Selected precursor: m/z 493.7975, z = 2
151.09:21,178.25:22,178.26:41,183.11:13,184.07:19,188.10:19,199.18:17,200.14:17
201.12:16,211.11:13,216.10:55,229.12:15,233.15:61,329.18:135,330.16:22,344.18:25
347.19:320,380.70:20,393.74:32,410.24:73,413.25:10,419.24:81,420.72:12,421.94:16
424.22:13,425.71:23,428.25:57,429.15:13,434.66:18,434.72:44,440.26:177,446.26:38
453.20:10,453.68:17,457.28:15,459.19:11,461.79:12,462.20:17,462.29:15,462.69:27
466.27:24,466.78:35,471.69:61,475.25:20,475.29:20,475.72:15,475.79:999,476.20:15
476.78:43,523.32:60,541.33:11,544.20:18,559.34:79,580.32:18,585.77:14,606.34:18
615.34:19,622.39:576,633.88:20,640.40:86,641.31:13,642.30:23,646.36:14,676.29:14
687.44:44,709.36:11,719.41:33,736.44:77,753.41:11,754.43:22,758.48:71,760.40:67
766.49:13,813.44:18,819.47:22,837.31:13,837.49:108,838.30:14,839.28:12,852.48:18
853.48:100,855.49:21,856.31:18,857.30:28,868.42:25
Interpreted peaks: [(622.39, "b_6-H2O"), (347.19, "y_3"), (329.18, "y_3-H2O"), (837.49, "b_8-H2O"), (640.40, "b_6"), (419.24, "b_8-H2O^2"), (559.34, "y_5"), (736.44, "b_7-H2O"), (410.24, "b_4-H2O"), (758.48, "y_7"), (233.15, "y_2"), (523.32, "b_5-H2O"), (428.25, "b_4"), (216.10, "int. NT"), (687.44, "y_6"), (446.26, "y_4"), (330.16, "y_3-NH3"), (855.49, "b_8"), (188.10, "int. NT-CO"), (200.14, "int. AK"), (201.12, "a_2"), (229.12, "b_2"), (211.11, "b_2-H2O"), (541.33, "b_5")]
Best candidate: EVAKLVNTL (0.99)
Mods: none
Formula: C44H79N11O14
Monoisotopic mass: 985.5808 Da
Intensity explained: 45%
Cleavages seen: 7 of 8
Protein match: Pogo transposable element with ZNF domain (POGZ, Q7Z3K3)
Residues: 316-324
Organism: Homo sapiens
Precursor neutral mass: 985.580 Da
Residues the ladder does not order: E1-V2

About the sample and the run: Source species: Homo sapiens. The experiment did not involve protease digestion of the sample. Fragmentation was carried out by CID, with Orbitrap Fusion Lumos as the instrument.